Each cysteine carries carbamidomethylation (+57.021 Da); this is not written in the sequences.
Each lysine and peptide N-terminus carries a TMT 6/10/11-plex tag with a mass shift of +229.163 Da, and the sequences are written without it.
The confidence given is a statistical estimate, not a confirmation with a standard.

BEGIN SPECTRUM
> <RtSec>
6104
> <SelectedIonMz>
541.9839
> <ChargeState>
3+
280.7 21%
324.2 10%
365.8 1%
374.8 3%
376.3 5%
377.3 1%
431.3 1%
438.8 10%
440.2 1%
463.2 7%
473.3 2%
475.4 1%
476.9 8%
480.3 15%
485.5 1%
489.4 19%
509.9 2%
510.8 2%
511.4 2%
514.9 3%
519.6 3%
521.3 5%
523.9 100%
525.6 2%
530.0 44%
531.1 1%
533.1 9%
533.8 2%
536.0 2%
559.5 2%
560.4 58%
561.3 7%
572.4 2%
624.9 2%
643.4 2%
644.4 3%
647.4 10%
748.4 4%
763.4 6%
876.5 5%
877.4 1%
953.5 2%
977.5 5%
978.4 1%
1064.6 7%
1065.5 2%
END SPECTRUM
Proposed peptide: VAFSEITSPSK (confidence 99%)
Mods: only the fixed ones
Molecular formula: C68[13C]8H124N14[15N]2O22
Mass error: +0.8 ppm
Explained intensity: 77%
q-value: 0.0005
Observed mass: 1622.930 Da
Order not fixed by the main ion series: V1-E5
Peak assignments:
y3++ 280.7
y4++ 324.2
y5++ 374.8
y1 376.3
y1 13C 377.3
b6++ 438.8
y2 463.2
b7-H2O++ 480.3
b7++ 489.4
b8-H2O++ 523.9
b8++ 533.1
precursor-H2O+++ 536.0
y3 560.4
y3 13C 561.3
b10++ 624.9
y4 647.4
y5 748.4
b5 763.4
b6 876.5
b6 13C 877.4
b7 977.5
b7 13C 978.4
b8 1064.6
b8 13C 1065.5

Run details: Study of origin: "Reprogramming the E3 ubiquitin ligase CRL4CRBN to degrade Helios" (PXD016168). Biological source: Homo sapiens. Sample conditions: run type: fraction series; strain: Jurkat; material: cells; health: T-cell acute lymphoblastic leukemia cell line; time: 4 hours; tmt channels: vehicle (DMSO) x3, ALV1 1 µM, ALV2 1 µM; fraction: 2. Proteins were cut into peptides with trypsin. Mass spectrometer Orbitrap Fusion Lumos, fragmentation CID. Low-resolution MS/MS; allow 0.5 m/z on fragment masses.